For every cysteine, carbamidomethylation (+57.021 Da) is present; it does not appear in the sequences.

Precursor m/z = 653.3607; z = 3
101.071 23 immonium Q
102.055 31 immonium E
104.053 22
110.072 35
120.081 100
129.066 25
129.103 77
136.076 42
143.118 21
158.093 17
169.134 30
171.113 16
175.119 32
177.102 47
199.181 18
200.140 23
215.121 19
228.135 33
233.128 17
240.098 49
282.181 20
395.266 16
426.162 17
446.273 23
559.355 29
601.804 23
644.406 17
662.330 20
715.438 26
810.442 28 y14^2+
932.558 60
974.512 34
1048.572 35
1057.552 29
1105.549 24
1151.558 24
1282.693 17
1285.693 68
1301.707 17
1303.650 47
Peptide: AAPVNSADIDELVLQTR[Label:13C(6)15N(4)]K[Label:13C(6)15N(2)] (weak, 40%)
Precursor neutral mass: 1957.060 Da

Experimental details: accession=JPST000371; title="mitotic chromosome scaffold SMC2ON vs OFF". The analysed material came from Gallus gallus. Sample conditions: material: mitotic chromosome scaffold; silac mix: SMC2 on versus SMC2 off. Digestion protease: trypsin. Acquisition was done on LTQ Orbitrap Velos.